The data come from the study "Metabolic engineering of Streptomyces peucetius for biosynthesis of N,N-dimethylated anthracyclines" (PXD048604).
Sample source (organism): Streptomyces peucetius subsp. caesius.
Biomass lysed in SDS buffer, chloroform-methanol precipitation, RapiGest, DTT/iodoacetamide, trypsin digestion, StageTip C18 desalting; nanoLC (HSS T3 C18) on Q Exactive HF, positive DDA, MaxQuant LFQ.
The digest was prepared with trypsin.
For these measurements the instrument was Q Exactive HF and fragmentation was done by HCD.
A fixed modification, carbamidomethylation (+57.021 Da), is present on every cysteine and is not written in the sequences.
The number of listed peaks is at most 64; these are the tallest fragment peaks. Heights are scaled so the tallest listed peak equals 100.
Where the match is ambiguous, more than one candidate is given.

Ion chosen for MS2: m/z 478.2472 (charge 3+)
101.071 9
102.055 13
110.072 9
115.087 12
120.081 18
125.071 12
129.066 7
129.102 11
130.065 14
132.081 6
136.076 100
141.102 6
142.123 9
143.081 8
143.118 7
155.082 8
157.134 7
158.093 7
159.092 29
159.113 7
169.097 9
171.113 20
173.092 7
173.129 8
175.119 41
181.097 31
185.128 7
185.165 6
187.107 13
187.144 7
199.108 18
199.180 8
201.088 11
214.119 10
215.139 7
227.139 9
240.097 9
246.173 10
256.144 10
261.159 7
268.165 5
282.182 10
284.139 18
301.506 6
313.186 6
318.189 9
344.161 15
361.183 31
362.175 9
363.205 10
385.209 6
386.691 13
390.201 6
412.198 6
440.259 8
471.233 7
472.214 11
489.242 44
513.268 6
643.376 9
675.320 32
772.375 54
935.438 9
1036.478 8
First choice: VSLPTYPWQGER (99%)
Molecular formula: C66H97N17O19
Calculated monoisotopic mass: 1431.7147 Da
Mass error: +3.6 ppm
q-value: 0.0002
Observed mass: 1431.720 Da
Assignments:
101.071 imm. Q
102.055 imm. E
136.076 imm. Y
158.093 y1-NH3
159.092 imm. W
159.113 a2
169.097 b2-H2O
171.113 internal PT-CO
175.119 y1
181.097 y3++
187.107 b2
199.108 internal PT
256.144 internal PW-CO
282.182 b3-H2O
284.139 internal PW
344.161 y3-NH3
361.183 y3
386.691 y6++
412.198 internal PWQ
471.233 y4-H2O
472.214 y4-NH3
489.242 y4
675.320 y5
772.375 y6
935.438 y7
1036.478 y8